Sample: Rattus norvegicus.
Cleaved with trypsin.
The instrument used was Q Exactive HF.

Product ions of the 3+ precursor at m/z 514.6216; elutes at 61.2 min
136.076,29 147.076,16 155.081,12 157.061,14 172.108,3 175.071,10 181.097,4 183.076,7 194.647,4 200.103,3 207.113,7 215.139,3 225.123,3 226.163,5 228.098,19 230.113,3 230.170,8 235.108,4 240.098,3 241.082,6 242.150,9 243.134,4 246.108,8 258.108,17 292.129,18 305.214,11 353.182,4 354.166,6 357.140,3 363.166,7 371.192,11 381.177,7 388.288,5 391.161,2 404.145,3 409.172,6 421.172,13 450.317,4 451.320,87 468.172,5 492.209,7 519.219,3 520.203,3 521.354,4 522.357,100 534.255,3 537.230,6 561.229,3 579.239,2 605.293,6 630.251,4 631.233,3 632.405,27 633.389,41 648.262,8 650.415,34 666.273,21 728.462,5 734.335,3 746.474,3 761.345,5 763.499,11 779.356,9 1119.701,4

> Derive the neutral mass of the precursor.
Neutral mass = 3 × (m/z − 1.00728) = 1540.843 Da.

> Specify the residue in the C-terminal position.
The residue is lysine (K).

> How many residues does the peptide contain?
11 residues in total.

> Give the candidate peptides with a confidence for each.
{"SSAYQELLQAK(tmtpro)": 0.99}

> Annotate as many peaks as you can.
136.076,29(Y immonium) 147.076,16(a2) 155.081,12(?) 157.061,14(b2-H2O) 172.108,3(internal QA-CO) 175.071,10(b2) 181.097,4(?) 183.076,7(?) 194.647,4(?) 200.103,3(internal QA) 207.113,7(internal AY-CO) 215.139,3(internal EL-CO) 225.123,3(internal EL-H2O) 226.163,5(y1 2+) 228.098,19(b3-H2O) 230.113,3(internal QE-CO) 230.170,8(?) 235.108,4(internal AY) 240.098,3(internal QE-H2O) 241.082,6(?) 242.150,9(internal LQ) 243.134,4(internal EL) 246.108,8(b3) 258.108,17(internal QE) 292.129,18(internal YQ) 305.214,11(whole tag) 353.182,4(internal QEL-H2O) 354.166,6(?) 357.140,3(?) 363.166,7(internal AYQ) 371.192,11(internal QEL) 381.177,7(a4) 388.288,5(?) 391.161,2(b4-H2O) 404.145,3(?) 409.172,6(b4) 421.172,13(internal YQE) 450.317,4(?) 451.320,87(y1) 468.172,5(?) 492.209,7(internal AYQE) 519.219,3(b5-H2O) 520.203,3(b5-NH3) 521.354,4(?) 522.357,100(y2) 534.255,3(internal YQEL) 537.230,6(b5) 561.229,3(?) 579.239,2(?) 605.293,6(?) 630.251,4(?) 631.233,3(?) 632.405,27(y3-H2O) 633.389,41(y3-NH3) 648.262,8(b6-H2O) 650.415,34(y3) 666.273,21(b6) 728.462,5(?) 734.335,3(?) 746.474,3(y4-NH3) 761.345,5(b7-H2O) 763.499,11(y4) 779.356,9(b7) 1119.701,4(?)